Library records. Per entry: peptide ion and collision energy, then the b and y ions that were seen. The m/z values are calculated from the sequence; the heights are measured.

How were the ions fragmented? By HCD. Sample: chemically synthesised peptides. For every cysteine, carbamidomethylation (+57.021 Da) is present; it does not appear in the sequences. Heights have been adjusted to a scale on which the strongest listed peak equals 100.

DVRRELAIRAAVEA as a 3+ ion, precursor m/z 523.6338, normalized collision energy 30
peak 264.156 I=40 b4²⁺;
peak 328.677 I=100 b5²⁺;
peak 371.204 I=80 b3;
peak 420.738 I=20 b7²⁺;
peak 740.423 I=40 b13²⁺;
peak 913.547 I=40 y9

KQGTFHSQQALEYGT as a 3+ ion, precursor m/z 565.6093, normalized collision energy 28
peak 120.066 I=34 y1;
peak 177.087 I=20 y2;
peak 257.161 I=2 b2;
peak 340.150 I=7 y3;
peak 350.182 I=4 b6²⁺;
peak 393.698 I=3 b7²⁺;
peak 457.728 I=5 b8²⁺;
peak 521.757 I=17 b9²⁺;
peak 557.275 I=58 b10²⁺;
peak 562.298 I=4 b5;
peak 613.817 I=51 b11²⁺;
peak 678.339 I=100 b12²⁺;
peak 699.357 I=6 b6;
peak 759.870 I=19 b13²⁺;
peak 788.381 I=10 b14²⁺;
peak 914.448 I=2 b8;
peak 1042.506 I=2 b9;
peak 1113.544 I=2 b10;
peak 1355.670 I=1 b12

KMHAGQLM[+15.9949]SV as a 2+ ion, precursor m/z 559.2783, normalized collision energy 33
peak 118.086 I=22 y1;
peak 205.118 I=97 y2;
peak 260.143 I=14 b2;
peak 327.163 I=23 b6²⁺;
peak 352.154 I=33 y3;
peak 383.705 I=92 b7²⁺;
peak 397.202 I=36 b3;
peak 457.223 I=41 b8²⁺;
peak 465.238 I=9 y4;
peak 468.239 I=30 b4;
peak 500.739 I=18 b9²⁺;
peak 525.260 I=10 b5;
peak 650.318 I=3 y6;
peak 653.319 I=59 b6;
peak 721.355 I=10 y7;
peak 766.403 I=100 b7;
peak 858.414 I=9 y8;
peak 913.438 I=34 b8;
peak 989.454 I=6 y9;
peak 1000.470 I=6 b9

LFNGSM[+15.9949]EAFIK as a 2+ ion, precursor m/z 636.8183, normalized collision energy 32
peak 147.113 I=39 y1;
peak 260.197 I=22 y2;
peak 261.160 I=59 b2;
peak 375.203 I=7 b3;
peak 377.694 I=3 y6²⁺;
peak 407.265 I=26 y3;
peak 421.210 I=3 y7²⁺;
peak 449.721 I=2 y8²⁺;
peak 478.302 I=25 y4;
peak 506.742 I=8 y9²⁺;
peak 580.276 I=5 y10²⁺;
peak 607.345 I=17 y5;
peak 754.380 I=17 y6;
peak 841.412 I=19 y7;
peak 866.371 I=7 b8;
peak 898.434 I=65 y8;
peak 1012.477 I=100 y9;
peak 1159.545 I=13 y10

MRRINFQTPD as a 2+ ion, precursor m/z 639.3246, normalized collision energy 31
peak 231.098 I=100 y2;
peak 288.149 I=3 b2;
peak 332.145 I=21 y3;
peak 336.192 I=3 b5²⁺;
peak 409.726 I=12 b6²⁺;
peak 444.250 I=6 b3;
peak 473.756 I=29 b7²⁺;
peak 524.279 I=59 b8²⁺;
peak 557.334 I=3 b4;
peak 572.806 I=16 b9²⁺;
peak 573.804 I=4 y9²⁺;
peak 671.377 I=3 b5;
peak 946.504 I=3 b7;
peak 990.500 I=6 y8

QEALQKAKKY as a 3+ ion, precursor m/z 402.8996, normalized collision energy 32
peak 182.081 I=68 y1;
peak 255.158 I=9 y4²⁺;
peak 258.108 I=10 b2;
peak 310.176 I=100 y2;
peak 319.205 I=12 y5²⁺;
peak 329.146 I=12 b3;
peak 383.235 I=25 y6²⁺;
peak 438.271 I=44 y3;
peak 439.777 I=62 y7²⁺;
peak 442.230 I=8 b4;
peak 475.295 I=79 y8²⁺;
peak 509.308 I=70 y4;
peak 513.309 I=47 b9²⁺;
peak 539.816 I=19 y9²⁺;
peak 570.288 I=4 b5;
peak 637.403 I=93 y5;
peak 765.462 I=30 y6;
peak 897.515 I=5 b8

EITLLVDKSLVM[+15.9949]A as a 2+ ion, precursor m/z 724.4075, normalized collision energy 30
peak 237.090 I=100 y2;
peak 243.134 I=40 b2;
peak 336.159 I=25 y3;
peak 344.182 I=51 b3;
peak 449.243 I=3 y4;
peak 457.266 I=44 b4;
peak 536.275 I=6 y5;
peak 570.350 I=22 b5;
peak 664.370 I=14 y6;
peak 669.418 I=9 b6;
peak 779.397 I=45 y7;
peak 784.445 I=4 b7;
peak 878.465 I=89 y8;
peak 912.540 I=3 b8;
peak 991.549 I=61 y9;
peak 999.572 I=14 b9;
peak 1104.633 I=14 y10;
peak 1112.656 I=14 b10;
peak 1205.681 I=20 y11;
peak 1211.725 I=14 b11